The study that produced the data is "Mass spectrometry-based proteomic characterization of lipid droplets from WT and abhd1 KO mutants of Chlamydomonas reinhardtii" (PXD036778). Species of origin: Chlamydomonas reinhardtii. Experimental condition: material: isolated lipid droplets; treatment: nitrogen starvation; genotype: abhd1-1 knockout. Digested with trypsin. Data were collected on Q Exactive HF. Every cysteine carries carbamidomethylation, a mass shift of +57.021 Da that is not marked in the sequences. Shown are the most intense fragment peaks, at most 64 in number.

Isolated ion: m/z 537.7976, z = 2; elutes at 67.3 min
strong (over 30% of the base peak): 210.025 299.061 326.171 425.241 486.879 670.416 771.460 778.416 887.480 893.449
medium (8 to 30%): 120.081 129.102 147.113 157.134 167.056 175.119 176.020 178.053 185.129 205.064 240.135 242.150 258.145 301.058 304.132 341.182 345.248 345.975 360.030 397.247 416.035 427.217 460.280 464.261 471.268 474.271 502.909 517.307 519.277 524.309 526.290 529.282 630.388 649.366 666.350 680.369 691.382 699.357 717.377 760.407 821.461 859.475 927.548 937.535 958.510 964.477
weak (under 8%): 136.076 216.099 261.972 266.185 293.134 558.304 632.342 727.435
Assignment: M(+15.99)GVTPLDVVK
Conf.: very strong
Molecular formula: C47H83N11O15S; Calculated mass: 1073.5791 Da; Error: +1.5 ppm; Matched intensity: 37%; Backbone bonds with an ion: 7 of 9; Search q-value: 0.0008; Protein: CR057 protein (CHLRE_03g172300v5, Q84X74); Residues: 78-87; Taxon: Chlamydomonas reinhardtii
Annotated peaks: 129.102 (y1-H2O), 147.113 (y1), 205.064 (b2), 240.135 (b3-CH4SO), 258.145 (int(GVT)), 304.132 (b3), 326.171 (int(PLD)), 341.182 (b4-CH4SO), 345.248 (y3), 425.241 (int(PLDV)), 427.217 (int(TPLD)), 460.280 (y4), 524.309 (int(PLDVV)), 529.282 (p-NH3++), 666.350 (b7-CH4SO), 670.416 (y6), 771.460 (y7), 927.548 (y9)